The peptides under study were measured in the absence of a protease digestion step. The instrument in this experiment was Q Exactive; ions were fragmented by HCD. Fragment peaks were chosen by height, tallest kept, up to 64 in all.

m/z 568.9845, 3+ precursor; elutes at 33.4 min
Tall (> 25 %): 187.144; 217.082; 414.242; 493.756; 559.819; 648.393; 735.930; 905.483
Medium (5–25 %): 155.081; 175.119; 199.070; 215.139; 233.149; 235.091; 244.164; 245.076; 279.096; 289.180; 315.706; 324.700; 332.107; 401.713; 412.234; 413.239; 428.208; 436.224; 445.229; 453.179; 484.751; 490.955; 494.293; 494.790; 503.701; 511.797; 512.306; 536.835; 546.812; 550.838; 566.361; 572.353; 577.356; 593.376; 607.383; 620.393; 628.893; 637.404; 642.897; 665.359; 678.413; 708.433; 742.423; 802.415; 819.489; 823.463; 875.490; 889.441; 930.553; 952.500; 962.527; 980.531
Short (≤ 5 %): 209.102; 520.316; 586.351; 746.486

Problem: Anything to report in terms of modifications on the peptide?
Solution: The answer is no.

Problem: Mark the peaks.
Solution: b2+ 209.10 | y2-H2O+ 217.08 | y2+ 235.09 | b5++ 289.18 | b6++ 324.70 | y3-H2O+ 332.11 | b10++ 494.29 | b10++ isotope 494.79 | b11++ 550.84 | int. PGKGIL 566.36 | b5+ 577.36 | b12++ 607.38 | a6+ 620.39 | b13++ 642.90 | b6+ 648.39 | b14++ 678.41 | b15++ 735.93 | b9+ 930.55

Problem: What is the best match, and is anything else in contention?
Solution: AHRIVAPGKGILAADES
Confidence in the match: firm

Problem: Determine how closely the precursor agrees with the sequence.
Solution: Calculated m/z: 568.9846; error: -0.1 ppm.

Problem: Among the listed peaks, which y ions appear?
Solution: y2.